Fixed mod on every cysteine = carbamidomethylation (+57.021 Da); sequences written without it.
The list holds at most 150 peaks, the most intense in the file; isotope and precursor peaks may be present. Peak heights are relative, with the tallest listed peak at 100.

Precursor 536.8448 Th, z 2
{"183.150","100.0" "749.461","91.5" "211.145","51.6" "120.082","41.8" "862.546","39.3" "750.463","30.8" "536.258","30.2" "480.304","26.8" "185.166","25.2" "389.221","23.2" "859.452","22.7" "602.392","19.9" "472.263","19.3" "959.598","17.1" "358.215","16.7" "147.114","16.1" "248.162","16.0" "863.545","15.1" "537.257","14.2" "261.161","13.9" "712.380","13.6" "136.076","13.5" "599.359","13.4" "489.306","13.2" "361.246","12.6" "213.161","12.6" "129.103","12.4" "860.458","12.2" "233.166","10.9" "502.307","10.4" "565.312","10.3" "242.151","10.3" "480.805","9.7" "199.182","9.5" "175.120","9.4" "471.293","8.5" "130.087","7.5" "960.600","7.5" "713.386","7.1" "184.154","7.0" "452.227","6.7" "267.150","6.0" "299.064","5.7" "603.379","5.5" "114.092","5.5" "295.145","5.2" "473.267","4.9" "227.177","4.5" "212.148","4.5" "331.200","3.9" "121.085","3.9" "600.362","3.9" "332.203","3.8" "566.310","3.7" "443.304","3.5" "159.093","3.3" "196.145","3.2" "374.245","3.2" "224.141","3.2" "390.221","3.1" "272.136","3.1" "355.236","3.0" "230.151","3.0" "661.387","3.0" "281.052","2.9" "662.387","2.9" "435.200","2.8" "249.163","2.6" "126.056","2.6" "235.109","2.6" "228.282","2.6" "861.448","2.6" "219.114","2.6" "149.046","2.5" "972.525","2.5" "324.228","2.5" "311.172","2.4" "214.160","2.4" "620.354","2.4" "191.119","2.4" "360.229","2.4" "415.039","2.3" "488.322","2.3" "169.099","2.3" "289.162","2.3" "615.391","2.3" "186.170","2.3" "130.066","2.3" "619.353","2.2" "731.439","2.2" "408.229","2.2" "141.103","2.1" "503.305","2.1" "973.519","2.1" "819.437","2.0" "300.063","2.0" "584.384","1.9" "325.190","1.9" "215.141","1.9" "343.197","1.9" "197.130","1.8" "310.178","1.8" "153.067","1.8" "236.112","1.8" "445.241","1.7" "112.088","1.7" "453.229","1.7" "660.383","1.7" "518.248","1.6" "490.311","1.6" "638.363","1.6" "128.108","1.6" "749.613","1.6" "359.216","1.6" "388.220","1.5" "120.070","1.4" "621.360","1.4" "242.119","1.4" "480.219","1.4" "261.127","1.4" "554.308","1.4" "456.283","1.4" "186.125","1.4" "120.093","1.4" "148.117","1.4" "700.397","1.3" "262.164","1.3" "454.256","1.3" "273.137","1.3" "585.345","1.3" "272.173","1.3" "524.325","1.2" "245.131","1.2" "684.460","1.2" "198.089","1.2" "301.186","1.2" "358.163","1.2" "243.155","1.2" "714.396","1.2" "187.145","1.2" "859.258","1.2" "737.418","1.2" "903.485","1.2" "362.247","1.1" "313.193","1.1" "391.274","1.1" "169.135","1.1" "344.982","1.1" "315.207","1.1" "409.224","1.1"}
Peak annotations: F immonium (120.082), F immonium iso1 (121.085), y1-H2O (129.103), y1-NH3 (130.087), y1 (147.114), y1 iso1 (148.117), a2 (183.150), a2 iso1 (184.154), int IT-CO (187.145), int IT-H2O (197.130), b2 (211.145), b2 iso1 (212.148), int IT (215.141), y2-H2O (230.151), int IF-CO (233.166), int IQ (242.151), int IQ iso1 (243.155), y2 (248.162), y2 iso1 (249.163), int IF (261.161), int IF iso1 (262.164), b3 (324.228), int QIT-H2O (325.190), int QIT (343.197), int IQI (355.236), int PIF (358.215), int PIF iso1 (359.216), y3 (361.246), y3 iso1 (362.247), int IFI (374.245), int FIQ (389.221), int FIQ iso1 (390.221), int IQIT (456.283), y4-H2O (471.293), y8²⁺ (480.304), y8²⁺ iso1 (480.805), y4 (489.306), y4 iso1 (490.311), int IFIQ (502.307), b5 (584.384), int PIFIQ (599.359), int PIFIQ iso1 (600.362), y5 (602.392), y6 (749.461), y6 iso1 (750.463), y7 (862.546), y7 iso1 (863.545), y8 (959.598), y8 iso1 (960.600)
Putative peptide: IPIFIQITK - high
Molecular formula: C53H89N11O12
Calculated monoisotopic mass: 1071.6692 Da
Mass error: +5.4 ppm
Intensity explained: 63%
Bonds covered: 8 of 8
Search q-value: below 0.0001
From protein: phospholipase A2 (A0A8R1WNI2)
Observed mass: 1071.675 Da

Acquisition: Derived from Bombyx mori. Experimental condition: material: whole animal; time: egg, freshly laid (white); stage: egg. The proteins underwent trypsin digestion. How were the spectra acquired? On Orbitrap Exploris 480, using HCD.